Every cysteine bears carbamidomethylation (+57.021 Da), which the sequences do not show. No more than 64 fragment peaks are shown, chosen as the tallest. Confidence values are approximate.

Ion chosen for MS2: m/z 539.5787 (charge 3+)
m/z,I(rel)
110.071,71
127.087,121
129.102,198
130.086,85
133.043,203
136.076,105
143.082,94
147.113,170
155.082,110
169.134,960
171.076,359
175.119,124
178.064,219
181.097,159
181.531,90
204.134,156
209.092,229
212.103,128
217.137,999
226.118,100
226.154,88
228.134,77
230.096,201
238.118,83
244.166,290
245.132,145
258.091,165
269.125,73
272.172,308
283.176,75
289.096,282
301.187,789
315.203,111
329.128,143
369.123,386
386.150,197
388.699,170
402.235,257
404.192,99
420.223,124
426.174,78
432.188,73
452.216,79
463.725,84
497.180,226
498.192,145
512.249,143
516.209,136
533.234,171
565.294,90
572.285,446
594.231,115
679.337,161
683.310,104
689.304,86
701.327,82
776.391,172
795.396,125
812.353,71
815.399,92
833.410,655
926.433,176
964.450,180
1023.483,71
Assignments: 147.113 = y1 +K; 244.166 = y2 +P; 315.203 = y3 +A; 238.118 = y4 2+ +C; 572.285 = y5 +P; 701.327 = y6 +E; 926.433 = y8 +PQ; 463.725 = y8 2+; 1023.483 = y9 +P; 512.249 = y9 2+; 209.092 = b2 +(-17.03)-QP; 369.123 = b3 +C; 497.180 = b4 +Q; 594.231 = b5 +P; 129.102 = y1-H2O; 130.086 = y1-NH3; 226.154 = y2-H2O; 683.310 = y6-H2O; 812.353 = y7-NH3; 181.097 = a2; 329.128 = PCA internal; 386.150 = PCQ internal; 420.223 = QPPP internal; 452.216 = PPQE internal; 133.043 = immonium C(cam)
Proposed sequence: (-17.03)-QPCQPPPQEPCAPK
Reliability: 0.99
PTMs: cyclisation to pyroglutamate on the N-terminus; Molecular formula: C69H105N19O22S2; Monoisotopic mass: 1615.7123 Da; Precursor error: +1.2 ppm; Bond coverage: 11 of 13; Neutral mass: 1615.714 Da; Residues the ladder does not order: Q1-P2, P7-Q8

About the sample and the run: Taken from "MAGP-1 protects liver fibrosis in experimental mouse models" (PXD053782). Species sampled: Mus musculus. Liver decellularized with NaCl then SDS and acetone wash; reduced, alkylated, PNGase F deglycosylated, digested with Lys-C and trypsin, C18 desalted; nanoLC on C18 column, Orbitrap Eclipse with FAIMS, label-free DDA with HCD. The sample: material: liver extracellular matrix scaffold; genotype: wild type (Mfap2+/+ littermate); treatment: carbon tetrachloride (CCl4) injection; time: 8 weeks of CCl4; extract: decellularized insoluble matrix, in-solution digest. Protease: trypsin. Acquired with HCD fragmentation.